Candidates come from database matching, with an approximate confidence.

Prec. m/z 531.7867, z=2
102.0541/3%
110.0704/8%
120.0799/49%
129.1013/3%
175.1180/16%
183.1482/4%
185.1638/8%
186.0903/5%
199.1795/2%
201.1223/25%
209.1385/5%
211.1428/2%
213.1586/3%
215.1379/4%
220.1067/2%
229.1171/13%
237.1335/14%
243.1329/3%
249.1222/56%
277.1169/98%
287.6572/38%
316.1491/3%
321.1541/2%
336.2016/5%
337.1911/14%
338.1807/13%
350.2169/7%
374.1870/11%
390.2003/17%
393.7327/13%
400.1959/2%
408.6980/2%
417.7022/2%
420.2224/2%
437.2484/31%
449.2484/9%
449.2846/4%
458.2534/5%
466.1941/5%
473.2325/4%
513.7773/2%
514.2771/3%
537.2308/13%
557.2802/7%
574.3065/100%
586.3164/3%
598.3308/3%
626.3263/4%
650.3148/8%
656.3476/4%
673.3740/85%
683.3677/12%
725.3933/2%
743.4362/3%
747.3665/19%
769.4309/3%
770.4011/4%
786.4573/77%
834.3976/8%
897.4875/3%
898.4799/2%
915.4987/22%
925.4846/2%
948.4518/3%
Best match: FEIVHVYR (very strong)
Calculated mass: 1061.5658 Da; Error: -6.6 ppm; Intensity explained: 82%; Bonds covered: 7 of 7; Protein: Phosphoribosylpyrophosphate synthetase (Fjoh_4524, A5FB89); Species: Flavobacterium johnsoniae; Observed mass: 1061.559 Da; Residues whose order the peaks leave open: none
Marked peaks: 175.1180 is y1, 338.1807 is y2, 437.2484 is y3, 574.3065 is y4, 287.6572 is y4^2+, 673.3740 is y5, 337.1911 is y5^2+, 786.4573 is y6, 393.7327 is y6^2+, 915.4987 is y7, 458.2534 is y7^2+, 277.1169 is b2, 390.2003 is b3, 626.3263 is b5, 725.3933 is b6, 321.1541 is y2-NH3, 420.2224 is y3-NH3, 557.2802 is y4-NH3, 656.3476 is y5-NH3, 769.4309 is y6-NH3, 897.4875 is y7-H2O, 898.4799 is y7-NH3, 449.2484 is y7-H2O^2+, 249.1222 is a2, 598.3308 is a5, 185.1638 is internal-IV-CO, 209.1385 is internal-VH-CO, 213.1586 is internal-IV, 215.1379 is internal-EI-CO, 237.1335 is internal-VH, 243.1329 is internal-EI, 336.2016 is internal-VHV, 350.2169 is internal-IVH, 400.1959 is internal-HVY, 449.2846 is internal-IVHV, 102.0541 is Imm-E, 110.0704 is Imm-H, 120.0799 is Imm-F
Looks chimeric with: DLSPLAGM(+15.99)DK (2+, m/z 531.76): 229.1171 is b2, 316.1491 is b3, 466.1941 is y4, 537.2308 is y5, 650.3148 is y6, 747.3665 is y7, 834.3976 is y8

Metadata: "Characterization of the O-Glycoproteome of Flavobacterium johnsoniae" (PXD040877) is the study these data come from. The specimen is from Flavobacterium johnsoniae UW101. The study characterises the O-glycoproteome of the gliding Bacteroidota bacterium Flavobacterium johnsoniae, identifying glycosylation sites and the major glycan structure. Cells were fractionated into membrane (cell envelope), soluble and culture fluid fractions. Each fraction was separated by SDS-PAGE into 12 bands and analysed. Sample conditions: strain: UW101; material: soluble fraction; extract: SDS-PAGE gel bands, trypsin digest. Proteolysis: trypsin. Data were collected on Orbitrap Fusion Lumos.